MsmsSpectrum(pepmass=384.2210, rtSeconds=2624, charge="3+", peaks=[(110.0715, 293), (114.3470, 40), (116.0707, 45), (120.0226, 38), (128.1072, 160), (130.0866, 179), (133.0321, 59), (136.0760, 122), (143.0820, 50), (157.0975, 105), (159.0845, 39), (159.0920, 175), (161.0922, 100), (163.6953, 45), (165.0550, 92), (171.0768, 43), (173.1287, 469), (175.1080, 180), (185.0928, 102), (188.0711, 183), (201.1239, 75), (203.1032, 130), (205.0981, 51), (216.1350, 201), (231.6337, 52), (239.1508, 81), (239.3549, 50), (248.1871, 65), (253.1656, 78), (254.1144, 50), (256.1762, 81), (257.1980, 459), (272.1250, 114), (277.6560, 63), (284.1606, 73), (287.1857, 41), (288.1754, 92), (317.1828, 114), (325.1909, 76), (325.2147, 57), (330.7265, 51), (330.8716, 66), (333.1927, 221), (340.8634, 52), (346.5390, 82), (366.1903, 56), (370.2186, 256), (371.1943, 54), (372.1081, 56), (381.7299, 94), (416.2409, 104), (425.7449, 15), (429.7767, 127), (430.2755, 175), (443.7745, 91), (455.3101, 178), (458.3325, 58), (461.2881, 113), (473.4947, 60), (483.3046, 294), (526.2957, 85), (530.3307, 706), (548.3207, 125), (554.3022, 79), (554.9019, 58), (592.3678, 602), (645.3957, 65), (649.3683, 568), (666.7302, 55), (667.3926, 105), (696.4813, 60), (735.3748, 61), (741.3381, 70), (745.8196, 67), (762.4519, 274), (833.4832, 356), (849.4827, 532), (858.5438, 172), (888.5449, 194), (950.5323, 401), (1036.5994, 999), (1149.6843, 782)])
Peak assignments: 159.0920 = Imm-W; 173.1287 = a2; 201.1239 = b2; 205.0981 = y1; 284.1606 = b3-H2O; 317.1828 = int TSK; 325.1909 = y5++; 333.1927 = y2; 371.1943 = b4-H2O; 381.7299 = y6++; 416.2409 = y7-H2O++; 461.2881 = y3; 526.2957 = y9++; 548.3207 = y4; 649.3683 = y5; 762.4519 = y6; 849.4827 = y7; 950.5323 = y8
Proposed peptides:
  VTTSITSKKW	very high
Mods: none
Formula: C52H87N13O16
Error: +1.6 ppm
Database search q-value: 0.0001
Precursor neutral mass: 1149.641 Da
Order taken from the database: none
Likely co-fragmented peptide: VRNLHIREL/3 at m/z 383.90, with 256.1762 = b2; 370.2186 = b3; 483.3046 = b4; 530.3307 = y4; 667.3926 = y5

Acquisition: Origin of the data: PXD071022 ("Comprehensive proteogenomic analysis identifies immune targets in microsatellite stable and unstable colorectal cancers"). Sampled organism(s): Homo sapiens. Experimental condition: material: primary tumor tissue (colon); clinical group: colorectal adenocarcinoma; extract: HLA class I peptides (W6/32 immunoprecipitation). Protease digestion: not performed. Instrument of acquisition: Orbitrap Ascend.